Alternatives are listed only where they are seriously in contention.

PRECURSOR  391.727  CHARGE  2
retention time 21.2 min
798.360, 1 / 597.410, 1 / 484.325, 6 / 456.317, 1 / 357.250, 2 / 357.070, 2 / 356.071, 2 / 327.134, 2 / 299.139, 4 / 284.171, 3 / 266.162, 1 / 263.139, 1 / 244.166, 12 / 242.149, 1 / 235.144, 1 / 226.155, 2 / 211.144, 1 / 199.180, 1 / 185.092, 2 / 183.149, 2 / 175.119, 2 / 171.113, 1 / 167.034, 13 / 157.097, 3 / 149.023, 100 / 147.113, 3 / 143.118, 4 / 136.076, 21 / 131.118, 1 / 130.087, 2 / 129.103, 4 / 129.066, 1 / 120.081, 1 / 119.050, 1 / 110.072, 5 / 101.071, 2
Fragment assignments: 101.071 (Imm-Q), 129.103 (y1-H2O), 130.087 (y1-NH3), 147.113 (y1), 226.155 (y2-H2O), 244.166 (y2), 327.134 (b3), 357.250 (y3), 456.317 (y4)
Leading candidate: (-17.03)-QSQVIPK (highly likely, 90%)
PTMs: cyclisation to pyroglutamate on the N-terminus
Theoretical neutral mass: 781.4334 Da
Cleavages seen: 4 of 6
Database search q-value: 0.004
Order not fixed by the main ion series: Q1-Q3

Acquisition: Source species: Homo sapiens. The proteins were cleaved with trypsin. The spectra come from Q Exactive, and fragmentation was by HCD.